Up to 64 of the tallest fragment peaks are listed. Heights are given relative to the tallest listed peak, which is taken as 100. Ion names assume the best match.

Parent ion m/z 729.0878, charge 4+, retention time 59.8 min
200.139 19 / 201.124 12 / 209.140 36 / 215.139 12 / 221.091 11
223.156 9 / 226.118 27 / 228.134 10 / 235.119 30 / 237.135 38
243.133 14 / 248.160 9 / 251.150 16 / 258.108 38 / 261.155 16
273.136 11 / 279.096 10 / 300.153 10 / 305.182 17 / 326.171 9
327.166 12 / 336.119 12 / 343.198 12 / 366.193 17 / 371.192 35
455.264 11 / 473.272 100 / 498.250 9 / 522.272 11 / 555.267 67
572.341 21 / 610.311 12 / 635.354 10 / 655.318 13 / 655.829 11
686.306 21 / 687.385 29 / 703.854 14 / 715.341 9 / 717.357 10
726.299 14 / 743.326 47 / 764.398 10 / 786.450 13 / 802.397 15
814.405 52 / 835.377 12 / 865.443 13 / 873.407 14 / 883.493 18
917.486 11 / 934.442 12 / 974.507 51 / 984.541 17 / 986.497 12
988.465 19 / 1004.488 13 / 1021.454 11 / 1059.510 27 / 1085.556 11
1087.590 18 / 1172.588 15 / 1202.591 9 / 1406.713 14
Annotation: y2 at 248.16, y3 at 305.18, y5 at 473.27, y6 at 572.34, y8 at 802.40, y9 at 988.47, y10 at 1059.51, y11 at 1172.59, y12^2 at 655.32, y13 at 1406.71, y13^2 at 703.85, y19^2 at 1004.49, b2 at 237.14, b4 at 498.25, b5 at 555.27, b6 at 686.31, b7 at 743.33, y5-H2O at 455.26, y5-H2O^2 at 228.13, b3-H2O at 366.19, b7-NH3 at 726.30, a2 at 209.14, internal IS at 201.12, internal GY at 221.09, internal HL-CO at 223.16, internal PAG at 226.12, internal PH at 235.12, internal HL at 251.15, internal YD at 279.10, internal PAGT at 327.17, internal GYD at 336.12
Possible identities:
* HVFNGMGYDGDNISPHLAWDDVPAGTK, very strong, 99%
PTMs: none; Calculated mass: 2912.3188 Da; Backbone bonds with an ion: 16 of 26; Protein's organism: Escherichia coli; Residues whose order the peaks leave open: H1-V2, F3-N4, D9-S14, P23-A24, T26-K27
Another precursor seems to contribute: AGELIGMVAQQVGGK, charge 2, m/z 729.39; its peaks: b3 at 258.11, y3 at 261.16, b4 at 371.19, y8 at 786.45, y9 at 917.49, y10 at 974.51, y11 at 1087.59

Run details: Sample from Escherichia coli. Digestion of the proteins employed trypsin. MS2 spectra: HCD, acquired on Q Exactive.